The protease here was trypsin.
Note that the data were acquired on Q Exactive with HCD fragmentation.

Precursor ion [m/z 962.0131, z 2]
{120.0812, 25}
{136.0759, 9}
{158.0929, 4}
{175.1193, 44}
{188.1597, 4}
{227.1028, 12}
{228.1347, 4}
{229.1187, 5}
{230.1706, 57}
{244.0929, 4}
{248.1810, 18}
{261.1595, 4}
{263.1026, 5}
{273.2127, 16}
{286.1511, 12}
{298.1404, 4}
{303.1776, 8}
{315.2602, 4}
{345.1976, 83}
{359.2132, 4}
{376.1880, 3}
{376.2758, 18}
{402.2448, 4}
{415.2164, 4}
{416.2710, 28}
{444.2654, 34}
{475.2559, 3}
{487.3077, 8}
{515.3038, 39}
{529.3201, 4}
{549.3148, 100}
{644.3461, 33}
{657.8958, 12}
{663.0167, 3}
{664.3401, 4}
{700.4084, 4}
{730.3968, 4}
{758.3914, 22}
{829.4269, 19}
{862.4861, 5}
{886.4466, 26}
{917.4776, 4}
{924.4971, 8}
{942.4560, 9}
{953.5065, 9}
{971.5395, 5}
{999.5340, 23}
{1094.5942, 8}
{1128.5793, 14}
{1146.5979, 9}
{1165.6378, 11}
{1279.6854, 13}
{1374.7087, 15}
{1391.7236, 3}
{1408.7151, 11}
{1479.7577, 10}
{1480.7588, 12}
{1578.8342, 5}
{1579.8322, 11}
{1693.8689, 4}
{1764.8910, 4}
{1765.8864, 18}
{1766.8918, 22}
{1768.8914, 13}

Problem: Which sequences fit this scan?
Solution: [TMT6plex]-DVAENAGLFIDFVQR
P(correct): 0.99

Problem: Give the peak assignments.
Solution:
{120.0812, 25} immonium F
{136.0759, 9} ?
{158.0929, 4} y1-NH3
{175.1193, 44} y1
{188.1597, 4} ?
{227.1028, 12} ?
{228.1347, 4} int VQ
{229.1187, 5} int ID
{230.1706, 57} tag ion
{244.0929, 4} int EN
{248.1810, 18} ?
{261.1595, 4} int LF
{263.1026, 5} int DF
{273.2127, 16} ?
{286.1511, 12} y2-NH3
{298.1404, 4} ?
{303.1776, 8} y2
{315.2602, 4} ?
{345.1976, 83} b1
{359.2132, 4} ?
{376.1880, 3} int FID
{376.2758, 18} ?
{402.2448, 4} y3
{415.2164, 4} ?
{416.2710, 28} a2
{444.2654, 34} b2
{475.2559, 3} int IDFV
{487.3077, 8} a3
{515.3038, 39} b3
{529.3201, 4} ?
{549.3148, 100} y4
{644.3461, 33} b4
{657.8958, 12} ?
{663.0167, 3} ?
{664.3401, 4} y5
{700.4084, 4} ?
{730.3968, 4} a5
{758.3914, 22} b5
{829.4269, 19} b6
{862.4861, 5} ?
{886.4466, 26} b7
{917.4776, 4} ?
{924.4971, 8} y7
{942.4560, 9} ?
{953.5065, 9} precursor-NH3^2
{971.5395, 5} a8
{999.5340, 23} b8
{1094.5942, 8} y9
{1128.5793, 14} b9-H2O
{1146.5979, 9} b9
{1165.6378, 11} y10
{1279.6854, 13} y11
{1374.7087, 15} b11
{1391.7236, 3} ?
{1408.7151, 11} y12
{1479.7577, 10} y13
{1480.7588, 12} y13 iso1
{1578.8342, 5} y14
{1579.8322, 11} ?
{1693.8689, 4} ?
{1764.8910, 4} ?
{1765.8864, 18} ?
{1766.8918, 22} ?
{1768.8914, 13} ?

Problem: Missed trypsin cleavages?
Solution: No missed sites.

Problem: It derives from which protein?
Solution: Pogo transposable element with ZNF domain (POGZ, Q7Z3K3), residues 1096 to 1110.